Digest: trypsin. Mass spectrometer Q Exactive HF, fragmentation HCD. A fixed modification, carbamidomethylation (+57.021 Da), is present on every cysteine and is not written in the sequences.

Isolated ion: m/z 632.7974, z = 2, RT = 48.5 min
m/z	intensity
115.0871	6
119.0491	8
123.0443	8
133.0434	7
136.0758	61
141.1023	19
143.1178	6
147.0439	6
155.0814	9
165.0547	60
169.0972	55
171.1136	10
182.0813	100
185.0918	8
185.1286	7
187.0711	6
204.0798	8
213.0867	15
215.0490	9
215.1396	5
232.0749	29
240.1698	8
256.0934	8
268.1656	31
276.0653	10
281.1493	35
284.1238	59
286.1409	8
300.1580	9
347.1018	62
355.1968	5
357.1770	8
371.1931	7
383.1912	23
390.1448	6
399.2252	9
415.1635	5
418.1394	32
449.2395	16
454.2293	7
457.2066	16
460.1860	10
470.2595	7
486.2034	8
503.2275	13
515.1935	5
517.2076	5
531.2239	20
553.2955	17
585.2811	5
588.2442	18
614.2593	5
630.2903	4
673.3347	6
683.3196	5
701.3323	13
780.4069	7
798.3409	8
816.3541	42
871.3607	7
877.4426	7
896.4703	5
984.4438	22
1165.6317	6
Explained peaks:
- y1, 182.08
- y2, 281.15
- y4, 449.24
- b2, 232.07
- b3, 347.10
- b4, 418.14
- b5, 531.22
- b6, 588.24
- b7, 701.33
- b8, 816.35
- b10, 984.44
- b7-H2O, 683.32
- b8-H2O, 798.34
- a2, 204.08
- a4, 390.14
- a5, 503.23
- a7, 673.33
- int(PA-CO), 141.10
- int(LG-CO), 143.12
- int(PA), 169.10
- int(LG), 171.11
- int(DP-CO), 185.09
- int(AL), 185.13
- int(DA), 187.07
- int(DP), 213.09
- int(PAV), 268.17
- int(CD), 276.07
- int(DPA), 284.12
- int(GLD), 286.14
- int(DAL), 300.16
- int(DALG), 357.18
- int(GLDP), 383.19
- int(LGLD), 399.23
- int(CDAL), 460.19
- immonium C(cam), 133.04
- immonium Y, 136.08
Interpretation: ACDALGLDPAVY - confident, 99%
Mods: only the fixed ones | Elemental formula: C55H85N13O19S | Monoisotopic mass: 1263.5805 Da | Precursor mass error: -0.2 ppm | Cleavages seen: 9 of 11 | Measured neutral mass: 1263.580 Da | Order taken from the database: A1-C2, P9-A10